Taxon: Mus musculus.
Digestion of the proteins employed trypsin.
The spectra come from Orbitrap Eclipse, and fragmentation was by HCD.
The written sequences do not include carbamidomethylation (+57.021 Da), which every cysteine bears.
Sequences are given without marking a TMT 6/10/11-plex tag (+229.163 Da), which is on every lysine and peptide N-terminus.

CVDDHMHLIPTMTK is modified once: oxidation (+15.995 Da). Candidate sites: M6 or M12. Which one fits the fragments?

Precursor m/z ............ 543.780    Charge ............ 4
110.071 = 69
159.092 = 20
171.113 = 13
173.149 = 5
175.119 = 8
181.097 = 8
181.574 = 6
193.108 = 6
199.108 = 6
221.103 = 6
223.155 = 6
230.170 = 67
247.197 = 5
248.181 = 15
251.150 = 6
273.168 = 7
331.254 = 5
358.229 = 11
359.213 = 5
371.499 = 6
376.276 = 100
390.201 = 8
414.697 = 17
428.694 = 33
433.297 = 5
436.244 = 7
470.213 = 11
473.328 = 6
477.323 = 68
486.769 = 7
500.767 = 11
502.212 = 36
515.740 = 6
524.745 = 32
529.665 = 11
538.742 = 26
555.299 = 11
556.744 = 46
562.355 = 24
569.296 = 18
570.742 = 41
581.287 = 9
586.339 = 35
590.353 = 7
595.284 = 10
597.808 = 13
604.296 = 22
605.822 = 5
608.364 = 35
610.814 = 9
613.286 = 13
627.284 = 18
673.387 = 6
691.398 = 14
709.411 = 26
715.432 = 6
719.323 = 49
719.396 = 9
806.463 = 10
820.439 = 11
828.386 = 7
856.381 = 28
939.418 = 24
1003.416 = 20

The fragment evidence, b6++ at 502.212, b7++ at 570.742 and y3 at 608.364, agrees with M6 but not with M12. The modification sits at M6, so the peptide is CVDDHM[Oxidation]HLIPTMTK.

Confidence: near certain
Ions assigned: [(376.276, "y1 +K"), (477.323, "y2 +T"), (608.364, "y3 +M"), (709.411, "y4 +T"), (806.463, "y5 +P"), (390.201, "b1 +C"), (604.296, "b3 +VD"), (719.323, "b4 +D"), (856.381, "b5 +H"), (428.694, "b5++"), (1003.416, "b6 +M[Oxidation]"), (502.212, "b6++"), (570.742, "b7++ +H"), (627.284, "b8++ +L"), (590.353, "y3-H2O"), (691.398, "y4-H2O"), (939.418, "b6-CH4SO"), (828.386, "a5"), (171.113, "internal PT-CO"), (181.097, "internal PT-H2O"), (199.108, "internal PT"), (223.155, "internal HL-CO"), (251.150, "internal HL"), (110.071, "imm(H)"), (230.170, "intact tag")]